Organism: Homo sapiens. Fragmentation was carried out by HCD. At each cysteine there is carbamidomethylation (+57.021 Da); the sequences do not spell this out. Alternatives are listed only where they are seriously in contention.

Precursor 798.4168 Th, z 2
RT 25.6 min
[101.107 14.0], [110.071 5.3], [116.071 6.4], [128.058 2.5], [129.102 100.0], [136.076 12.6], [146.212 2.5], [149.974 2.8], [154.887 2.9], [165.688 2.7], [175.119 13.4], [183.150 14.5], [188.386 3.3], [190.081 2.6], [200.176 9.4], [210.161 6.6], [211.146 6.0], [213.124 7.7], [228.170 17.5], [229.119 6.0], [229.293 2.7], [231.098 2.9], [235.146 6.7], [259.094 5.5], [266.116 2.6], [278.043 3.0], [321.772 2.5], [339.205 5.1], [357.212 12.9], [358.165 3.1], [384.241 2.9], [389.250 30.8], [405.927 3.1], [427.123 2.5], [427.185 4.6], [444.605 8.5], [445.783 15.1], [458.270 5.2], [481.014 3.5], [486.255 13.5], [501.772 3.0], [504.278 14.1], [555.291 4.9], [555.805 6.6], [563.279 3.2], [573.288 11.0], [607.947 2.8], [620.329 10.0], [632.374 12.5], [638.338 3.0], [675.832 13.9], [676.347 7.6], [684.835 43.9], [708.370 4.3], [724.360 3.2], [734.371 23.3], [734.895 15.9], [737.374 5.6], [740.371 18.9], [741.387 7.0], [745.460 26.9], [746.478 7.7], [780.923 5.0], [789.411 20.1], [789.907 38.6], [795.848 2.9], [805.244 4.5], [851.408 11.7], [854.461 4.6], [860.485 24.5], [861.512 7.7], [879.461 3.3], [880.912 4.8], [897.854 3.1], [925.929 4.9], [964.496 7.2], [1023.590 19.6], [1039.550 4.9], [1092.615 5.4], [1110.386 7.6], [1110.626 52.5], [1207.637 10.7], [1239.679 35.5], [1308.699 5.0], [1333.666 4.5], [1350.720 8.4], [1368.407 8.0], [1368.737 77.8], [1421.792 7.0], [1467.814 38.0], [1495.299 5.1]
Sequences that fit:
1) KVEESYDLKDTLR (secure)
Elemental formula: C69H114N18O25; Matched intensity: 35%; Organism: Homo sapiens; Observed mass: 1594.819 Da; Residues the ladder does not order: T11-L12
Peak labels: 684.835 -> y11++ | 789.907 -> precursor-NH3++ | 389.250 -> y3+ | 745.460 -> y6+ | 860.485 -> y7+ | 734.371 -> y12++ | 789.411 -> precursor-H2O++ | 228.170 -> b2+ | 504.278 -> y4+ | 101.107 -> a1+ | 675.832 -> y11-H2O++ | 486.255 -> b4+ | 175.119 -> y1+ | 357.212 -> b3+ | 136.076 -> Y immonium | 632.374 -> y5+ | 573.288 -> b5+ | 200.176 -> a2+ | 210.161 -> b2-H2O+ | 211.146 -> b2-NH3+ | 339.205 -> b3-H2O+